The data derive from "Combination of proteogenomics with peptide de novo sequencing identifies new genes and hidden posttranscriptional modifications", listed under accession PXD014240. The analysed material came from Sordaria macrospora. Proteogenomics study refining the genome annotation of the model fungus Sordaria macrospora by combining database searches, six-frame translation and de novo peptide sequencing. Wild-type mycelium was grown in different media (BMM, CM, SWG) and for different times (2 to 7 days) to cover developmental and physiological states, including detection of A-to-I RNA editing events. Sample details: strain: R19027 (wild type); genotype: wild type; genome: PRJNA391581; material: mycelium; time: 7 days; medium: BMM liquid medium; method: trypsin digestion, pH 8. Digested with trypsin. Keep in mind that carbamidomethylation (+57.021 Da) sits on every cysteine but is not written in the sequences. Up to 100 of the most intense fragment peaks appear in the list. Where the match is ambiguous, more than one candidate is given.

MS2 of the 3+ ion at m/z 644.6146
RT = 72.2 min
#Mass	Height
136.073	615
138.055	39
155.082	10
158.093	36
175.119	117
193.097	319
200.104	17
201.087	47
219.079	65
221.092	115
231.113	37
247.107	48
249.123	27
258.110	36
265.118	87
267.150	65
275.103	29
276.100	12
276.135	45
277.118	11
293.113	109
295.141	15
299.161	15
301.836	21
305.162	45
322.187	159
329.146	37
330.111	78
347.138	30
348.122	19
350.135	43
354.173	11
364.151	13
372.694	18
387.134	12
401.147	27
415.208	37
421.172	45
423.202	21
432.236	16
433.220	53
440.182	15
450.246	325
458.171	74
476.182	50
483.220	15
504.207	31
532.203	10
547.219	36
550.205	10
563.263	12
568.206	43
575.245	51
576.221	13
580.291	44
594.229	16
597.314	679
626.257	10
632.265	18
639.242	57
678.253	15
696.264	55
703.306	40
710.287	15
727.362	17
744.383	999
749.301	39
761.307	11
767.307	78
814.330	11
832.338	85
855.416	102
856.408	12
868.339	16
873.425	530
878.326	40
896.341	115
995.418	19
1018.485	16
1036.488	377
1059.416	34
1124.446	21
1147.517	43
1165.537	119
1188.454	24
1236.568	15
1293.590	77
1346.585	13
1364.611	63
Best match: GYEAM[Oxidation]AGAEYEFFQFR [almost certain, 99%]
Modifications: oxidation on M5; Calculated mass: 1930.8196 Da; Share of listed intensity explained: 80%; Backbone bonds with an ion: 14 of 15; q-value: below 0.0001; Taxon: Sordaria macrospora; Neutral mass: 1930.822 Da; Residues the ladder does not order: G1-Y2
Peak annotations: 175.12: y1, 322.19: y2, 450.25: y3, 597.31: y4, 299.16: y4^2+, 744.38: y5, 372.69: y5^2+, 873.43: y6, 1036.49: y7, 1165.54: y8, 1236.57: y9, 1293.59: y10, 221.09: b2, 350.14: b3, 421.17: b4, 568.21: b5, 639.24: b6, 696.26: b7, 767.31: b8, 896.34: b9, 1059.42: b10, 1188.45: b11, 158.09: y1-NH3, 305.16: y2-NH3, 432.24: y3-H2O, 433.22: y3-NH3, 580.29: y4-NH3, 727.36: y5-NH3, 855.42: y6-H2O, 1018.49: y7-H2O, 1147.52: y8-H2O, 504.21: b5-CH4SO, 575.25: b6-CH4SO, 632.27: b7-CH4SO, 678.25: b7-H2O, 703.31: b8-CH4SO, 1124.45: b11-CH4SO, 193.10: a2, 200.10: internal AGA, 201.09: internal EA, 219.08: internal AM[Oxidation], 249.12: internal EF-CO, 258.11: internal GAE, 265.12: internal YE-CO, 267.15: internal FF-CO, 275.10: internal YE-H2O, 276.10: internal M[Oxidation]AG, 276.14: internal FQ, 277.12: internal EF, 293.11: internal YE, 295.14: internal FF, 329.15: internal AGAE, 330.11: internal EAM[Oxidation]-H2O, 347.14: internal AM[Oxidation]AG, 348.12: internal EAM[Oxidation], 364.15: internal YEA, 423.20: internal FFQ, 440.18: internal YEF